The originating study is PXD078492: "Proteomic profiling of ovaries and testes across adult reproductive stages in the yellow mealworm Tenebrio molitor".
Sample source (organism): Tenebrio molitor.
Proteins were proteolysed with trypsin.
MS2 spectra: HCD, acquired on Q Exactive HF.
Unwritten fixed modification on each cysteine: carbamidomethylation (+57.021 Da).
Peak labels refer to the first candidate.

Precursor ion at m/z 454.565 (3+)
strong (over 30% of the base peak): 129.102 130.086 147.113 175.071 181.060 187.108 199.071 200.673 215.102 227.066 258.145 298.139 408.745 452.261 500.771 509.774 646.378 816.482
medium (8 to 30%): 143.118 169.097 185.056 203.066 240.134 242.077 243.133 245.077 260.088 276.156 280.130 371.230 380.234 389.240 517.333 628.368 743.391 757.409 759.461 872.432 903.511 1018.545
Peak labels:
147.113	y1
276.156	y2
389.240	y3
517.333	y4
646.378	y5
759.461	y6
380.234	y6^2
816.482	y7
408.745	y7^2
903.511	y8
452.261	y8^2
1018.545	y9
509.774	y9^2
245.077	b2
129.102	y1-H2O
130.086	y1-NH3
258.145	y2-H2O
371.230	y3-H2O
628.368	y5-H2O
500.771	y9-H2O^2
227.066	b2-H2O
175.071	DS-CO internal
185.056	DS-H2O internal
187.108	DV-CO internal
203.066	DS internal
215.102	DV internal
242.077	DSG-H2O internal
243.133	LE internal
260.088	DSG internal
Putative peptide: EDVDSGLEKLEK
Match confidence: 0.99
Also possible: none
Modified residues: none; Formula: C57H96N14O24; Intensity explained: 79%; Cleavages seen: 10 of 11; Order taken from the database: E1-D2